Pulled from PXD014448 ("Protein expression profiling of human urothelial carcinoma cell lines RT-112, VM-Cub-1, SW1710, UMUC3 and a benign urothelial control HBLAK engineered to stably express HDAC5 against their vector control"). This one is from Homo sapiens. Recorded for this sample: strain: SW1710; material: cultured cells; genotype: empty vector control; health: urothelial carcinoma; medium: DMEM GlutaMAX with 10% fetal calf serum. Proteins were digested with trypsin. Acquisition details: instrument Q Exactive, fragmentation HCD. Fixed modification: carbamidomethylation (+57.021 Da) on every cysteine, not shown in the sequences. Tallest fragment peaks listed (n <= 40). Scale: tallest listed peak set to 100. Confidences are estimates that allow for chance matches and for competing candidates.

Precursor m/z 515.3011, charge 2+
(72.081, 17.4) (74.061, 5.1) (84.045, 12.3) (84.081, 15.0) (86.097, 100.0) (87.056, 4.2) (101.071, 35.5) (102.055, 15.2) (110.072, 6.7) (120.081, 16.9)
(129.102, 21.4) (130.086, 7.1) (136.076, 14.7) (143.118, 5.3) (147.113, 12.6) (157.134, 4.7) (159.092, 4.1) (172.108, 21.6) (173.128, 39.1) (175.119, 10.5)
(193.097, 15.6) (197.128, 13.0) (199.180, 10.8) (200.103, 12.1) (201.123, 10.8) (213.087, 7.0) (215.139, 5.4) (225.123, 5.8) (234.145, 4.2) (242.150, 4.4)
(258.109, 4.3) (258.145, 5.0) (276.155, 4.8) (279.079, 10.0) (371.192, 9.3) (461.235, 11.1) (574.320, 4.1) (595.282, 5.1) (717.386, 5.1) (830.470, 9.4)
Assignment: QLQISIAEK
Confidence: 45%
Observed mass: 1028.588 Da
Annotated peaks: 147.113: y1 +K | 276.155: y2 +E | 242.150: b2 +QL | 129.102: y1-H2O | 130.086: y1-NH3 | 258.145: y2-H2O | 225.123: b2-NH3 | 101.071: a1 | 84.045: Imm-E-H2O | 84.081: Imm-K-NH3 | 86.097: Imm-L/I | 102.055: Imm-E